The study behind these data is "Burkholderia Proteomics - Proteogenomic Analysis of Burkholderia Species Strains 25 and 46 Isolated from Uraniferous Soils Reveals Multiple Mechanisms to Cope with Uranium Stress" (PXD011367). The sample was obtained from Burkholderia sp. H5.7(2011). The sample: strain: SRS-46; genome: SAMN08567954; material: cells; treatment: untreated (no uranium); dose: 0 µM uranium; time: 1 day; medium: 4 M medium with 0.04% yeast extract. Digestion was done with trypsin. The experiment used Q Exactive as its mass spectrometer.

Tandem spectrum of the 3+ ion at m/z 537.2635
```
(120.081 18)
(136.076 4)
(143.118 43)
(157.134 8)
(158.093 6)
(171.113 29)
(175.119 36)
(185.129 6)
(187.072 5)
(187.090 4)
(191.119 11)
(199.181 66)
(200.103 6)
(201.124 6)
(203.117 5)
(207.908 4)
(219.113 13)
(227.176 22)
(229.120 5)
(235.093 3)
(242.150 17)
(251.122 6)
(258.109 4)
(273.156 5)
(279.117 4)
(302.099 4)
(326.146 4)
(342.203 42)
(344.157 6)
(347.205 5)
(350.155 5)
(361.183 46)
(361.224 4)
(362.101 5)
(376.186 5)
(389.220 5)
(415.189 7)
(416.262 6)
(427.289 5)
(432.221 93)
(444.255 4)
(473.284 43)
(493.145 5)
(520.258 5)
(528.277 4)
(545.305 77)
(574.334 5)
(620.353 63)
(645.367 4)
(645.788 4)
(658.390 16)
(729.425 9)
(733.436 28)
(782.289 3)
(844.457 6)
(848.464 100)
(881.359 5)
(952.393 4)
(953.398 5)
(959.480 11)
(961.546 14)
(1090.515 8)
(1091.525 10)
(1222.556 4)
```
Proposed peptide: AVAFMMDDALLAGER
Probability correct: 0.99
Modified residues: none; Formula: C69H112N18O22S2; Theoretical neutral mass: 1608.7640 Da; Intensity explained: 62%; Bonds covered: 12 of 14; Order not shown by the fragments: A1-V2, G13-E14
Assigned peaks: y4 = 432.221, y5 = 545.305, internal LL-CO = 199.181, y3 = 361.183, a2 = 143.118, y1 = 175.119, b2 = 171.113, internal LL = 227.176, immonium F = 120.081, b3 = 242.150, y6 = 658.390, internal AF = 219.113, internal AF-CO = 191.119, y9 = 959.480, y10 isotope = 1091.525, y7 = 729.425, y10 = 1090.515, internal AL-CO = 157.134, y4-NH3 = 415.189, y1-NH3 = 158.093, internal FM-CO = 251.122, y3-NH3 = 344.157, internal AL = 185.129, y8 = 844.457, internal DA = 187.072, y5 2+ = 273.156, b8 = 881.359, internal MMDD = 493.145, internal AFM = 350.155, internal MDD = 362.101, b4 = 389.220, b5 = 520.258, internal AGE = 258.109, internal DDA = 302.099, y5-NH3 = 528.277, internal FM = 279.117, b9 = 952.393, a4 = 361.224